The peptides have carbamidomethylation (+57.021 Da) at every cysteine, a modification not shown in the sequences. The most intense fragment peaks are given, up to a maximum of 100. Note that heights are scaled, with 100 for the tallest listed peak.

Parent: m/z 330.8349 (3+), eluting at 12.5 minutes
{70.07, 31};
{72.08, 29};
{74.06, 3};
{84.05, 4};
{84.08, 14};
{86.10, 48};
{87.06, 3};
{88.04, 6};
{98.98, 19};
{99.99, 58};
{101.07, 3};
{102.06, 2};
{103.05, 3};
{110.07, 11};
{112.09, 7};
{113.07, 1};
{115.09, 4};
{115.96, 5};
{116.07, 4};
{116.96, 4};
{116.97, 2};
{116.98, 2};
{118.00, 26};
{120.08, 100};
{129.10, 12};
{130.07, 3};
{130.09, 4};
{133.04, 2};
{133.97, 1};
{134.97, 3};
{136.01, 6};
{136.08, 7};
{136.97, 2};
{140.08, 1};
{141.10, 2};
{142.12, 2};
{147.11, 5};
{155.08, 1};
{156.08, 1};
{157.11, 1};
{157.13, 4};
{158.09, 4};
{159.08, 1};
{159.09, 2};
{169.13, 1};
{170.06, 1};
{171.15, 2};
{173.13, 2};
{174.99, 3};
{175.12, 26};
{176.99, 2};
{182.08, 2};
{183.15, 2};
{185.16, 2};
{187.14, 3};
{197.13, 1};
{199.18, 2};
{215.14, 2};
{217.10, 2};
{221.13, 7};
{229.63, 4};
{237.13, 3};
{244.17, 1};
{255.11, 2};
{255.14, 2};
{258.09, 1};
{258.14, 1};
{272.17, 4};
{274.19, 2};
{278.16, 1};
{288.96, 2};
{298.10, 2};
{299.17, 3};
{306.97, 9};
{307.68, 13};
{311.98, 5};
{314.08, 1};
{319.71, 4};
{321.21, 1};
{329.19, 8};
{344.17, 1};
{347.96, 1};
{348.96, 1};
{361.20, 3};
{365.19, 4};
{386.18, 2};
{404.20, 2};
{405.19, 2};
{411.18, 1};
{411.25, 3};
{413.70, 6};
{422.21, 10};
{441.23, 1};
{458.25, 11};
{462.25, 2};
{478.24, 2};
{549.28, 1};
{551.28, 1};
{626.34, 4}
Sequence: FNDRPWR (very high)
PTMs: none
Formula: C45H63N15O11
Mass error: -0.3 ppm
Share of listed intensity explained: 37%
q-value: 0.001
Cleavage: one end was not made by the enzyme
Residues the ladder does not order: none
Ion assignments: [(70.07, "Imm-P"), (87.06, "Imm-N"), (88.04, "Imm-D"), (112.09, "Imm-R-NH3"), (120.08, "Imm-F"), (157.11, "y1-H2O"), (158.09, "y1-NH3"), (159.09, "Imm-W"), (175.12, "y1"), (229.63, "y3²⁺"), (299.17, "y4-NH3²⁺"), (307.68, "y4²⁺"), (344.17, "y2-NH3"), (361.20, "y2"), (365.19, "y5²⁺"), (386.18, "internal-NDR"), (413.70, "y6-NH3²⁺"), (422.21, "y6²⁺"), (441.23, "y3-NH3"), (458.25, "y3")]

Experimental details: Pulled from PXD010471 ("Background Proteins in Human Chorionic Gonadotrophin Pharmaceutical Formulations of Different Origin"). Origin (species): Homo sapiens. Digestion was done with trypsin. The instrument was Q Exactive, and the fragmentation method was HCD.